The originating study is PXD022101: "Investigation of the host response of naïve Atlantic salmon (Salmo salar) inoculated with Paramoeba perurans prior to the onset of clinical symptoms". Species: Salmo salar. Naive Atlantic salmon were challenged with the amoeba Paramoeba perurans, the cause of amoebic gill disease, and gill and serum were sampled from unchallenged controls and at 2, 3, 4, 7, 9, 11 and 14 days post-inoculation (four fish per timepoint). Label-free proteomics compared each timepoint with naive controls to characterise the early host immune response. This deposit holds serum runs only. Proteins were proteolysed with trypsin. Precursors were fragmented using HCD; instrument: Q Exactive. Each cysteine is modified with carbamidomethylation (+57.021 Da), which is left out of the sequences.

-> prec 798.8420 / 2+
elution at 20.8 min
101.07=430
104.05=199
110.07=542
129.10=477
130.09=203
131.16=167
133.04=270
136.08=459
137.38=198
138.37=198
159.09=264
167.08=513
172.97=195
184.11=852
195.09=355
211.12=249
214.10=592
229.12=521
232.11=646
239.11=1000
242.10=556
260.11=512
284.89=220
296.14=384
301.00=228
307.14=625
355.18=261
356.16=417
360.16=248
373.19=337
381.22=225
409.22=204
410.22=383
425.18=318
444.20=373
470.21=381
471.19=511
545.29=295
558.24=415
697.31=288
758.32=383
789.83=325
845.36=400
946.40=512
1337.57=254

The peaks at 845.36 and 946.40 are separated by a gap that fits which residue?
The peaks are 101.04 apart, matching threonine (T) with residue mass 101.05.

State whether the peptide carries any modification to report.
No, none.

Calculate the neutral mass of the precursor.
1595.669 Da, from (m/z − 1.00728) × 2.

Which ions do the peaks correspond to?
307.14 y2 +CK | 444.20 y3 +H | 558.24 y4 +N | 758.32 y6 +AE | 845.36 y7 +S | 946.40 y8 +T | 1337.57 y11 +LDY | 260.11 b2 +QM | 373.19 b3 +L | 129.10 y1-18 | 130.09 y1-17 | 242.10 b2-18 | 355.18 b3-18 | 356.16 b3-17 | 470.21 b4-18 | 471.19 b4-17 | 101.07 a1 | 232.11 a2 | 789.83 prec-18^2 | 229.12 internal-LD | 360.16 internal-MLD | 104.05 imm. M | 110.07 imm. H | 133.04 imm. C(cam) | 136.08 imm. Y

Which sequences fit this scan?
QMLDYTSAENHCK, 99%